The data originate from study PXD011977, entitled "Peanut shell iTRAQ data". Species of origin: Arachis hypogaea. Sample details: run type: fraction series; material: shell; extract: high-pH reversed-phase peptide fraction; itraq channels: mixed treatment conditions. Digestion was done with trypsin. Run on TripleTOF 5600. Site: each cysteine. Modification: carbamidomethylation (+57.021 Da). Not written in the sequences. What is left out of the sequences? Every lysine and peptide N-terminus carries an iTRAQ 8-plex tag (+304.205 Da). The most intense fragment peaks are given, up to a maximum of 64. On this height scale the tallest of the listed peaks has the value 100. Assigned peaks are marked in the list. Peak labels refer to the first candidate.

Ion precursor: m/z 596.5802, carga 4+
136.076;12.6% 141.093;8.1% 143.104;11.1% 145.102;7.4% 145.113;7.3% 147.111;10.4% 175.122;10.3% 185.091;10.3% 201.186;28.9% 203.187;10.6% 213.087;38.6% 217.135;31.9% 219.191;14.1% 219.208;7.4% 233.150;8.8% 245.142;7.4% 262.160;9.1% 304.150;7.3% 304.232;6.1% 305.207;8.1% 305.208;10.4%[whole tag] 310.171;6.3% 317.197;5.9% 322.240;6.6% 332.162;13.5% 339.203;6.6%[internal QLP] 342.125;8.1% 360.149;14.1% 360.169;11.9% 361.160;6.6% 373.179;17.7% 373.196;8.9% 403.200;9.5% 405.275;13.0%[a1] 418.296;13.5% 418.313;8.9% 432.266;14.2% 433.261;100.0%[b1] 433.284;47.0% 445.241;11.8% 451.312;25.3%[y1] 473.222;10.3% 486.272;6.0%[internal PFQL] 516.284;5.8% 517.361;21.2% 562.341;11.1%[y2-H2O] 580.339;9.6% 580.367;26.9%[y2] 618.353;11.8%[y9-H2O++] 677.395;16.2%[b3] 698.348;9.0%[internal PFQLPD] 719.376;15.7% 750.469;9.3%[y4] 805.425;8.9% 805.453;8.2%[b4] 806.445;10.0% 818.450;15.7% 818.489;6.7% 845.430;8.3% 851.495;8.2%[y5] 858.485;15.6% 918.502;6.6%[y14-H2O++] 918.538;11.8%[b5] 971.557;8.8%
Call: QPFQLPDFIAATGIEK (prob. 0.99)
Calculated mass: 2382.3409 Da | Error: -20.6 ppm | Intensity explained: 32% | From protein: PSP proline-rich domain-containing protein (Ahy_B10g101019, A0A444WYE0) | Position in protein: 189-204 | Observed mass: 2382.292 Da